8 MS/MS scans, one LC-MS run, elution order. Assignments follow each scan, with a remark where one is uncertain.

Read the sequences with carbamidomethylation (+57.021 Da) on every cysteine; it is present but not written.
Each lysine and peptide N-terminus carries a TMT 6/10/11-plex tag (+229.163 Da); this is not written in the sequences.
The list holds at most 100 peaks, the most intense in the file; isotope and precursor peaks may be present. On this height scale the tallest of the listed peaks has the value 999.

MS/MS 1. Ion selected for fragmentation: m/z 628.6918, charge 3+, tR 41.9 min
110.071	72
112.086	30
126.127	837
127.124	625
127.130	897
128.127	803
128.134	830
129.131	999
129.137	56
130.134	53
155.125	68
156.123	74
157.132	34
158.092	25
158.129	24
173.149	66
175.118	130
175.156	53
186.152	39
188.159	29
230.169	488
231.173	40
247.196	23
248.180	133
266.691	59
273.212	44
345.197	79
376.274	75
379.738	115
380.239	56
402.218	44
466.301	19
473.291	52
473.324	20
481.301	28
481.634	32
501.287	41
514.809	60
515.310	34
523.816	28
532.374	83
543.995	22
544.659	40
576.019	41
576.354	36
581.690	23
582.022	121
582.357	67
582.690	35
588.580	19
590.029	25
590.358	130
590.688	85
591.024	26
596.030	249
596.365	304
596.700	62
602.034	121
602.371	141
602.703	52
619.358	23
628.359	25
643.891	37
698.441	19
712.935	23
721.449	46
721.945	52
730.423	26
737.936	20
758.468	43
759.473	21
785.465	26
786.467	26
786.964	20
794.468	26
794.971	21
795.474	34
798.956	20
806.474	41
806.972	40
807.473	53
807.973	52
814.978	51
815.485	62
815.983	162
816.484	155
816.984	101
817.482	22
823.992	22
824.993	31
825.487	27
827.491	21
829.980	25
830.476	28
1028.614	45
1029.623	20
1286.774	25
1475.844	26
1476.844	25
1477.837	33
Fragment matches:
112.086	R-NH3 immonium
126.127	tag reporter
127.124	tag reporter
127.130	tag reporter
128.127	tag reporter
128.134	tag reporter
129.131	tag reporter
129.137	tag reporter
130.134	tag reporter
158.092	y1-NH3
175.118	y1
230.169	cleaved tag
231.173	cleaved tag isotope
266.691	y2^2+
345.197	b1
379.738	y4^2+
380.239	y4^2+ isotope
402.218	b2
473.291	a3
501.287	b3
514.809	b6-H3PO4^2+
515.310	b6-H3PO4^2+ isotope
532.374	y2
596.030	p-H3PO4^3+
596.365	p-H3PO4^3+ isotope
596.700	p-H3PO4^3+ 2nd isotope
721.449	y9-H3PO4^2+
721.945	y9-H3PO4^2+ isotope
758.468	y4
759.473	y4 isotope
827.491	y5-H3PO4
1028.614	b6-H3PO4
1029.623	b6-H3PO4 isotope
Interpretation: DGVTKS(+79.97)PEKR (prob. 0.99)

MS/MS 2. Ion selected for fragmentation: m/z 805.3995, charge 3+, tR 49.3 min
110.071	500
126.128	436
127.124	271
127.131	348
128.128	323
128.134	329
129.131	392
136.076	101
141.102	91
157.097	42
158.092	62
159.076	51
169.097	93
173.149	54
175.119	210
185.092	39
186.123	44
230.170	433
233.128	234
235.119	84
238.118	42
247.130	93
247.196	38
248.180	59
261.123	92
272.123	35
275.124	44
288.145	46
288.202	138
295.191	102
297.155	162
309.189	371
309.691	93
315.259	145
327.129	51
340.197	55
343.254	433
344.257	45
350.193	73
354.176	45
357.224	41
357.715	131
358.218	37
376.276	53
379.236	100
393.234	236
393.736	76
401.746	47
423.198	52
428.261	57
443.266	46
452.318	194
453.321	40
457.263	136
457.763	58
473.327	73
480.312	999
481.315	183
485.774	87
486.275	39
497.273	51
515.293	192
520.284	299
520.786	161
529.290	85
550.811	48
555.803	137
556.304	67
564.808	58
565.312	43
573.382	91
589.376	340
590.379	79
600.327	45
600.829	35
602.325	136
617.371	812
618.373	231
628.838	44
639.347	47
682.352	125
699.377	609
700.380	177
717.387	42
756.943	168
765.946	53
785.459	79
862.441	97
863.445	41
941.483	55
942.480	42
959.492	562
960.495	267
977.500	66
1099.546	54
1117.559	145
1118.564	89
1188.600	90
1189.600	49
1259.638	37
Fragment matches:
110.071	H immonium
126.128	tag reporter
127.124	tag reporter
127.131	tag reporter
128.128	tag reporter
128.134	tag reporter
129.131	tag reporter
136.076	Y immonium
141.102	internal PA-CO
157.097	internal PS-CO
158.092	y1-NH3
159.076	internal SA
169.097	internal PA
175.119	y1
185.092	internal PS
230.170	cleaved tag
233.128	internal PY-CO
235.119	internal HP
247.130	internal HH-CO
261.123	internal PY
272.123	internal PSS
275.124	internal HH
288.202	y2
297.155	internal PAQ
309.189	b3^2+
309.691	b3^2+ isotope
315.259	a1
343.254	b1
344.257	b1 isotope
350.193	y7-H3PO4^2+
354.176	internal PAQG
357.224	y3-H3PO4
357.715	b4^2+
358.218	b4^2+ isotope
393.234	b5^2+
393.736	b5^2+ isotope
428.261	y4-H3PO4
452.318	a2
453.321	a2 isotope
457.263	b6^2+
457.763	b6^2+ isotope
480.312	b2
481.315	b2 isotope
485.774	b7^2+
486.275	b7^2+ isotope
515.293	y5-H3PO4
520.284	b8-H2O^2+
520.786	b8-H2O^2+ isotope
529.290	b8^2+
555.803	b9-H2O^2+
556.304	b9-H2O^2+ isotope
564.808	b9^2+
565.312	b9^2+ isotope
589.376	a3
590.379	a3 isotope
600.327	b10^2+
600.829	b10^2+ isotope
602.325	y6-H3PO4
617.371	b3
618.373	b3 isotope
628.838	b11^2+
699.377	y7-H3PO4
700.380	y7-H3PO4 isotope
785.459	b5
862.441	y8-H3PO4
863.445	y8-H3PO4 isotope
959.492	y9-H3PO4
960.495	y9-H3PO4 isotope
1117.559	y11-H3PO4
1118.564	y11-H3PO4 isotope
1188.600	y12-H3PO4
1189.600	y12-H3PO4 isotope
1259.638	y13-H3PO4
Interpretation: LHHPAQGSAAGTPYPSSAS(+79.97)LR (prob. 0.98)

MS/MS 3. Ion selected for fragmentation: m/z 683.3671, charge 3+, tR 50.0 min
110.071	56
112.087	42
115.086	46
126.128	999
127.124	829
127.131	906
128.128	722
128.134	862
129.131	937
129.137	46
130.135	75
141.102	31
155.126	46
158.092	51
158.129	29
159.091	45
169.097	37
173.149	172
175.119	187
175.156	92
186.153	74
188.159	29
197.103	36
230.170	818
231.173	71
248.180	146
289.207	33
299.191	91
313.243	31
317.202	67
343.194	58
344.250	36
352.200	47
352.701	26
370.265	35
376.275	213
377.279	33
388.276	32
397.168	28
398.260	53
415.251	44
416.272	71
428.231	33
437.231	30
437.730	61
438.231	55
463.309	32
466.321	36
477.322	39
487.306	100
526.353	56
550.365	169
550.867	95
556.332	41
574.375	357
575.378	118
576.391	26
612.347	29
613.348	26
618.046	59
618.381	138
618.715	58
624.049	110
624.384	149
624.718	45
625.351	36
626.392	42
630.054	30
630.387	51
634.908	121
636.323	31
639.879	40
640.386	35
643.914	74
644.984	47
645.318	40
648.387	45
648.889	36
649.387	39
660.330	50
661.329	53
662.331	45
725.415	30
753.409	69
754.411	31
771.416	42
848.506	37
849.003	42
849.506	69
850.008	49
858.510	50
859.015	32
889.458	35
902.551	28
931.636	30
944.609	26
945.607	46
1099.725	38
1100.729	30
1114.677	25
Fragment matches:
126.128	tag reporter
127.124	tag reporter
127.131	tag reporter
128.128	tag reporter
128.134	tag reporter
129.131	tag reporter
129.137	tag reporter
130.135	tag reporter
230.170	cleaved tag
231.173	cleaved tag isotope
289.207	a1
317.202	b1
376.275	y1
377.279	y1 isotope
388.276	a2
398.260	b2-H2O
416.272	b2
466.321	y4^2+
477.322	y2
487.306	b3
526.353	internal PAK
550.365	y6^2+
550.867	y6^2+ isotope
556.332	b4-H3PO4
574.375	y3
575.378	y3 isotope
931.636	y4
1099.725	y6
1100.729	y6 isotope
Interpretation: SVAS(+79.97)S(+79.97)QPAKPTK (prob. 0.99)

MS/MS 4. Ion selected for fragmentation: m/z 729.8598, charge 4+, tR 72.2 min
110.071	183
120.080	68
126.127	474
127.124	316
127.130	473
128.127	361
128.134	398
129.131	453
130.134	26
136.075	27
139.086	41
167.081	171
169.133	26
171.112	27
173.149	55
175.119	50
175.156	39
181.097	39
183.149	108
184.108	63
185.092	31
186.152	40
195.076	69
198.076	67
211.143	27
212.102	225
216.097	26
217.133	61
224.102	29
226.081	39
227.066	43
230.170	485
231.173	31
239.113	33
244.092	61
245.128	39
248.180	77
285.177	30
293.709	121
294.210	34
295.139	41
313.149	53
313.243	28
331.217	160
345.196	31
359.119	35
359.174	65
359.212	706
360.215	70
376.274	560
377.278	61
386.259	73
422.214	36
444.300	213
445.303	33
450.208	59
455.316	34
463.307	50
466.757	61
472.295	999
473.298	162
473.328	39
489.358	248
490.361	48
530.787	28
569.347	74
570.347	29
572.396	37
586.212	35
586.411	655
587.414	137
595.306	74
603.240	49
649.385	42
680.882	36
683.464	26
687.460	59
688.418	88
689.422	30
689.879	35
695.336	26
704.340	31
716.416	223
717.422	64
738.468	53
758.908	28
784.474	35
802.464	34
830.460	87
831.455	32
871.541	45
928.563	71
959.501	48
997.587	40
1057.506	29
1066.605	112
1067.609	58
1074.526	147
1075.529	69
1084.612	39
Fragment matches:
110.071	H immonium
120.080	F immonium
126.127	tag reporter
127.124	tag reporter
127.130	tag reporter
128.127	tag reporter
128.134	tag reporter
129.131	tag reporter
130.134	tag reporter
167.081	internal PS-H2O
183.149	internal IP-CO
184.108	internal PN-CO
185.092	internal PS
211.143	internal IP
212.102	internal PN
216.097	internal NT
217.133	internal PF-CO
226.081	internal NE-H2O
230.170	cleaved tag
231.173	cleaved tag isotope
239.113	internal TH
244.092	internal NE
245.128	internal PF
293.709	y3^2+
294.210	y3^2+ isotope
295.139	internal PNT-H2O
313.149	internal PNT
331.217	a1
359.119	internal NED
359.212	b1
360.215	b1 isotope
376.274	y1
377.278	y1 isotope
444.300	a2
445.303	a2 isotope
450.208	internal PNTH
472.295	b2
473.298	b2 isotope
489.358	y2
490.361	y2 isotope
569.347	b3
570.347	b3 isotope
586.411	y3
587.414	y3 isotope
603.240	internal PFNED
687.460	y4
688.418	a4
689.422	a4 isotope
716.416	b4
717.422	b4 isotope
802.464	a5
830.460	b5
871.541	y6
928.563	y7
959.501	b6
997.587	y8-H3PO4
1057.506	b7-NH3
1074.526	b7
1075.529	b7 isotope
1084.612	y9-H3PO4
Interpretation: EIPFNEDPNPNTHSS(+79.97)GPSTPLK (prob. 0.70); else EIPFNEDPNPNTHS(+79.97)SGPSTPLK (prob. 0.20); else EIPFNEDPNPNT(+79.97)HSSGPSTPLK (prob. 0.10)
The fragments leave the site open.

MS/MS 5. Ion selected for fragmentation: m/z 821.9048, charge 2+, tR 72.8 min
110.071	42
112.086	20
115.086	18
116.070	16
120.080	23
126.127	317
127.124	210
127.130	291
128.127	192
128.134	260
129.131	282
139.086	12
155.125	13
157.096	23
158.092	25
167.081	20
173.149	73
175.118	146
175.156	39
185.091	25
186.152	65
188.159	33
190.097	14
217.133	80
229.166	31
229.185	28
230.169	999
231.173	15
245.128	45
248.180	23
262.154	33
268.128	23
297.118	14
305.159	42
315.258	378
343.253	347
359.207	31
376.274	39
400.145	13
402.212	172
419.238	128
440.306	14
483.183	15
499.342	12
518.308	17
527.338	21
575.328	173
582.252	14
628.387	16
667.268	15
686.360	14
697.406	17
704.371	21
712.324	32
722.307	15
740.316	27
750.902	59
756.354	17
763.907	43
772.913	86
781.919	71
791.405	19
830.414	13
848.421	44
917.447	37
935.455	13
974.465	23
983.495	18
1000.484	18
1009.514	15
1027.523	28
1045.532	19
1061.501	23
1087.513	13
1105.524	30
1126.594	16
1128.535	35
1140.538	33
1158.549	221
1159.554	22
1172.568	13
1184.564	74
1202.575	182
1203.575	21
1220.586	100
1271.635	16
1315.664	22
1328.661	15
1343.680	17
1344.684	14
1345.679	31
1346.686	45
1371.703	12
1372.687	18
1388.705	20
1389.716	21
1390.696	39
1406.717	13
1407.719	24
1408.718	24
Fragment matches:
112.086	R-NH3 immonium
120.080	F immonium
126.127	tag reporter
127.124	tag reporter
127.130	tag reporter
128.127	tag reporter
128.134	tag reporter
129.131	tag reporter
158.092	y1-NH3
175.118	y1
230.169	cleaved tag
231.173	cleaved tag isotope
305.159	y2-NH3
315.258	a1
343.253	b1
402.212	y3-NH3
419.238	y3
440.306	b2
499.342	a3
518.308	y4
527.338	b3
575.328	y5
628.387	b4
686.360	y6-H2O
697.406	b5-H3PO4
704.371	y6
772.913	p-H3PO4^2+
791.405	y7
830.414	y8-H2O
848.421	y8
917.447	y9-H3PO4
1027.523	b9-H3PO4
1105.524	y11-H3PO4
1126.594	b10-H3PO4
1202.575	y12-H3PO4
1203.575	y12-H3PO4 isotope
Interpretation: LPSTS(+79.97)GSEGVPFR (prob. 0.80); else LPST(+79.97)SGSEGVPFR (prob. 0.15)
The fragments leave the site open.

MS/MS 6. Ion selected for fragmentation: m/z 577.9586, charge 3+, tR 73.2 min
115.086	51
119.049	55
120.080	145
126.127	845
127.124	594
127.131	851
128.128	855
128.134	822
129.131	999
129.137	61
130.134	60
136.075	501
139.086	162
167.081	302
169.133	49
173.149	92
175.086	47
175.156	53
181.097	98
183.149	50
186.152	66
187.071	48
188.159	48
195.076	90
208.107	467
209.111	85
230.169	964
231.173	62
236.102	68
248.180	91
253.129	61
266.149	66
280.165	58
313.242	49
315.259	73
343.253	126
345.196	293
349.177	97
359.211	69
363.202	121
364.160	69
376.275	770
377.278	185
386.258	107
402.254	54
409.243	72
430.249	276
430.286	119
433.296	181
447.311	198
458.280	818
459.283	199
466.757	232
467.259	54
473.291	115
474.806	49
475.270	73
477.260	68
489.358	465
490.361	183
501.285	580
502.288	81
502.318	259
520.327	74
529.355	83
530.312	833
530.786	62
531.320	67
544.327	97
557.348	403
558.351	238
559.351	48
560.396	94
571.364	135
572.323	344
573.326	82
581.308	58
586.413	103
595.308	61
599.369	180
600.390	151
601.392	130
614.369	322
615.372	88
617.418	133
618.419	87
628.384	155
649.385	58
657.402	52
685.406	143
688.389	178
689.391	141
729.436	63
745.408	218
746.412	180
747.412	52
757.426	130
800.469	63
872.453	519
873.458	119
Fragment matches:
126.127	tag reporter
127.124	tag reporter
127.131	tag reporter
128.128	tag reporter
128.134	tag reporter
129.131	tag reporter
129.137	tag reporter
130.134	tag reporter
136.075	Y immonium
230.169	cleaved tag
231.173	cleaved tag isotope
315.259	a1
343.253	b1
349.177	y4^2+
376.275	y1
377.278	y1 isotope
430.286	a2
433.296	y2
458.280	b2
459.283	b2 isotope
502.318	y3-H3PO4
571.364	b3
599.369	y4-H3PO4
600.390	a4
628.384	b4
729.436	a5
757.426	b5
872.453	b6
873.458	b6 isotope
Interpretation: LDLGEDYPS(+79.97)GK (prob. 0.99)

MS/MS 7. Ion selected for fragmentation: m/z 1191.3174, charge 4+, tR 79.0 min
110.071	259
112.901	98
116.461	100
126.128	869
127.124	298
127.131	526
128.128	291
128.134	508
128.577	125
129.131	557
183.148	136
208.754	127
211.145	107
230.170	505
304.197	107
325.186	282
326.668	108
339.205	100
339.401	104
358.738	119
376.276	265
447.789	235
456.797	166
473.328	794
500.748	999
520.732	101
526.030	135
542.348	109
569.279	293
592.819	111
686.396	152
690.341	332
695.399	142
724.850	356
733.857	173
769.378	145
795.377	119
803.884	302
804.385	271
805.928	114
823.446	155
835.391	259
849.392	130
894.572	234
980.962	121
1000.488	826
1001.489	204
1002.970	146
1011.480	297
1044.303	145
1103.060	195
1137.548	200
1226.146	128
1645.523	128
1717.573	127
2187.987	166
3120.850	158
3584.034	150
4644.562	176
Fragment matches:
110.071	H immonium
126.128	tag reporter
127.124	tag reporter
127.131	tag reporter
128.128	tag reporter
128.134	tag reporter
129.131	tag reporter
183.148	internal PL-CO
211.145	internal PL
230.170	cleaved tag
325.186	internal PLN
339.205	internal PLQ
376.276	y1
447.789	y6-H3PO4^2+
473.328	y2
500.748	b7^2+
542.348	y3-H3PO4
569.279	b8^2+
690.341	b10^2+
724.850	b11-H2O^2+
733.857	b11^2+
769.378	b12^2+
849.392	b13^2+
894.572	y6-H3PO4
1000.488	b7
1001.489	b7 isotope
1002.970	b16-NH3^2+
1011.480	b16^2+
1137.548	b8
Interpretation: DREGPTDHLESACPLNLPLQNNHTAADMYLS(+79.97)PVRS(+79.97)PK (prob. 0.60); else DREGPTDHLESACPLNLPLQNNHT(+79.97)AADMYLSPVRS(+79.97)PK (prob. 0.15); else DREGPTDHLESACPLNLPLQNNHTAADMY(+79.97)LSPVRS(+79.97)PK (prob. 0.10)
The fragments leave the site open.

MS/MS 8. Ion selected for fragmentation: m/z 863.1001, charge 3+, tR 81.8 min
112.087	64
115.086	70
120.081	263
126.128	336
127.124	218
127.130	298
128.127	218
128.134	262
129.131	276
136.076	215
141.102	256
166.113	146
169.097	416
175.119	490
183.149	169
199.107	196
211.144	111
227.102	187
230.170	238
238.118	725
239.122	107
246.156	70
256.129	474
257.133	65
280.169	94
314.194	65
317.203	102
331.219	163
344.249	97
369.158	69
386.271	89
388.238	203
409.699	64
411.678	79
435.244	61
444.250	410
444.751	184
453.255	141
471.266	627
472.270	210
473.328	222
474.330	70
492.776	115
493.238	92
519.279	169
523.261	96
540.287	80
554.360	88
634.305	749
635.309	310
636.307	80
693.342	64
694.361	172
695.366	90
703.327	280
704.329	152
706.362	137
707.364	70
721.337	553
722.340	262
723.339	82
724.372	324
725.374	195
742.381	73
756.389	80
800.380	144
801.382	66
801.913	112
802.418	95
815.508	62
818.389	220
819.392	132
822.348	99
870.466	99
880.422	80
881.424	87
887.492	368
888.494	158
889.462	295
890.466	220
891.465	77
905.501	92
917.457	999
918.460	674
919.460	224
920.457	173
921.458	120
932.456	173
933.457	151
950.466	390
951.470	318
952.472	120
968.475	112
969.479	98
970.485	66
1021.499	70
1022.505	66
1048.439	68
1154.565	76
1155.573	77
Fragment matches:
112.087	R-NH3 immonium
120.081	F immonium
126.128	tag reporter
127.124	tag reporter
127.130	tag reporter
128.127	tag reporter
128.134	tag reporter
129.131	tag reporter
136.076	Y immonium
166.113	y2^2+
175.119	y1
230.170	cleaved tag
280.169	y4^2+
314.194	y2-NH3
331.219	y2
386.271	b1
444.250	b6-H3PO4^2+
444.751	b6-H3PO4^2+ isotope
492.776	b7-H3PO4^2+
493.238	b6^2+
554.360	b3-H3PO4
801.913	y14^2+
802.418	y14^2+ isotope
887.492	b6-H3PO4
888.494	b6-H3PO4 isotope
968.475	y17^2+
Interpretation: RVS(+79.97)FADPIYQAGLADDIDRR (prob. 0.99)

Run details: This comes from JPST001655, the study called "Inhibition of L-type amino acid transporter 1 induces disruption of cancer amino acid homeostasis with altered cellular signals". Sample species: Homo sapiens. Phosphoproteomics of three human biliary tract cancer cell lines treated briefly with the LAT1 inhibitor JPH203 versus untreated controls. Cells were treated for 15 or 30 minutes to find immediate phosphorylation signaling changes. Sample conditions: material: biliary tract cancer cells; strain: KKU-100; time: 15 min; extract: Fe(III)-IMAC phosphopeptide enrichment. Digest: trypsin. The peptides were measured on Q Exactive.